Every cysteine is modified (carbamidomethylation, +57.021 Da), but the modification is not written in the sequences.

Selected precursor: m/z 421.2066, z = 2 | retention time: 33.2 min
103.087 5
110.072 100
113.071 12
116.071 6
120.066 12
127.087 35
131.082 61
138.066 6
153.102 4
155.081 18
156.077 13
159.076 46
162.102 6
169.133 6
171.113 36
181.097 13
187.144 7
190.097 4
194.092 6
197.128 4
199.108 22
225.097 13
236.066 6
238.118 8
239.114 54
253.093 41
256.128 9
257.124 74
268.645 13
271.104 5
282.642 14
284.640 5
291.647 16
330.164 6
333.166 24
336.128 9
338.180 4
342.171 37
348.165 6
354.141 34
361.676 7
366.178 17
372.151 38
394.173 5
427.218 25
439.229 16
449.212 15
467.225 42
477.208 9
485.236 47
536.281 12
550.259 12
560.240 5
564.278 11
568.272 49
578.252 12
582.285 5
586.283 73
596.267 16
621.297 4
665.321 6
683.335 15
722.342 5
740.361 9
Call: TGPTLDHT [secure]
Modifications: none
Chemical formula: C35H56N10O14
Precursor error: +1.1 ppm
Intensity explained: 79%
Specificity: one end was not made by the enzyme
Labelled peaks: 120.066 y1 +T, 257.124 y2 +H, 372.151 y3 +D, 485.236 y4 +L, 586.283 y5 +T, 683.335 y6 +P, 342.171 y6^2+, 740.361 y7 +G, 159.076 b2 +TG, 256.128 b3 +P, 722.342 b7, 361.676 b7^2+, 239.114 y2-H2O, 354.141 y3-H2O, 467.225 y4-H2O, 568.272 y5-H2O, 284.640 y5-H2O^2+, 665.321 y6-H2O, 333.166 y6-H2O^2+, 238.118 b3-H2O, 131.082 a2, 127.087 internal GP-CO, 155.081 internal GP, 171.113 internal PT-CO, 181.097 internal PT-H2O, 199.108 internal PT, 225.097 internal DH-CO, 253.093 internal DH, 330.164 internal TLD, 366.178 internal LDH, 427.218 internal PTLD, 564.278 internal PTLDH, 110.072 imm H

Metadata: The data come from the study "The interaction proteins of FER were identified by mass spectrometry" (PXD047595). Biological source: Arabidopsis thaliana. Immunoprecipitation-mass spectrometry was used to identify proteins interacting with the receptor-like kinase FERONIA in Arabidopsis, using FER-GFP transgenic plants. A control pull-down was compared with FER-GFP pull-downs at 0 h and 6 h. The sample: genotype: FER-GFP transgenic; treatment: FER-GFP pull-down. Digested with trypsin. Instrument: Q Exactive Plus, HCD.